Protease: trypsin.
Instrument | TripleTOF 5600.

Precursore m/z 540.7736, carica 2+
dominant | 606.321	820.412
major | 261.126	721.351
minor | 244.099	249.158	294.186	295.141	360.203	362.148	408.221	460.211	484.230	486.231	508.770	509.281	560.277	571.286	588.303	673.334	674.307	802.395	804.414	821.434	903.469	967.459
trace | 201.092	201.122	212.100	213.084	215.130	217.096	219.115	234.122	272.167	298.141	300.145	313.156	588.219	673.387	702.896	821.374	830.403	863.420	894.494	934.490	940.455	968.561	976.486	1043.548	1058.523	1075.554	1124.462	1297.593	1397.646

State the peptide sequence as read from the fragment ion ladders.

The precursor, m/z 540.7736 with charge state 2+, has neutral mass 1079.533 Da.

y series, C-terminal end first, starting from the mass of water plus a proton (19.018):
y2 294.186: +275.168 = a gap consistent with F + K
y3 408.221: +114.035 = N
y4 509.281: +101.060 = T
y5 606.321: +97.040 = P
y6 721.351: +115.030 = D
y7 820.412: +99.061 = V
y8 967.459: +147.047 = M(+15.99)
Gap between the last y ion and the whole peptide (MH+): 113.08 = L/I

In the b series, reading runs from the N-terminus and begins at a proton (1.007):
b2 261.126: +260.119 = a gap consistent with L/I + M(+15.99), or P + Y
b? 673.334: +412.208 = a stretch of undetermined residues
Beyond the last b ion, up to the whole peptide (MH+, less water): 389.20 = a stretch of undetermined residues

That gives LM(ox)VDPTN[275.168 Da]; these steps do not settle the rest. L is written for L/I.

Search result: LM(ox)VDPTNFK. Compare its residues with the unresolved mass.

Gap 275.168 -> FK (275.163)
The peptide's calculated mass is 1079.532 Da.

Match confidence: firm
Fragment ions:
b2 261.126
y2 294.186
y3 408.221
y8 2+ 484.230
precursor-CH4SO 2+ 508.770
y4 509.281
y5-H2O 588.303
y5 606.321
b6 673.334
y6 721.351
y7-H2O 802.395
y7 820.412
y8 967.459